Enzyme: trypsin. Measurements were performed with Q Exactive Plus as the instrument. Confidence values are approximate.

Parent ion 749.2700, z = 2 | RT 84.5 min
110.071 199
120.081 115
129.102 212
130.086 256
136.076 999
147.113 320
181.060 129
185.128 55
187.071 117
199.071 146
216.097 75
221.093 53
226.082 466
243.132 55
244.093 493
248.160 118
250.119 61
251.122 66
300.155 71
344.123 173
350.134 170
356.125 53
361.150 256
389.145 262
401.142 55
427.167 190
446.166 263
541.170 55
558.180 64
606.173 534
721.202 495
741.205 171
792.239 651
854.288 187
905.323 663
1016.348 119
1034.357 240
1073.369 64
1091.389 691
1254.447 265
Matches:
1) ENYGELADC(cam)C(cam)TK plus a calcium ion in place of two protons (+37.947 Da), site not determined, probability 90%
Assignments: y(1)-18 129.102, y(1)-17 130.086, imm. Y 136.076, y(1) 147.113, int(LA) 185.128, int(GE) 187.071, a(2) 216.097, int(YG) 221.093, b(2)-18 226.082, int(EL) 243.132, b(2) 244.093, y(2) 248.160, int(GEL) 300.155, int(YGE) 350.134, b(3)-18 389.145, b(4)-18 446.166, y(5) 721.202, y(6) 792.239, y(7) 905.323, y(8)-18 1016.348, y(8) 1034.357, y(9)-18 1073.369, y(9) 1091.389, y(10) 1254.447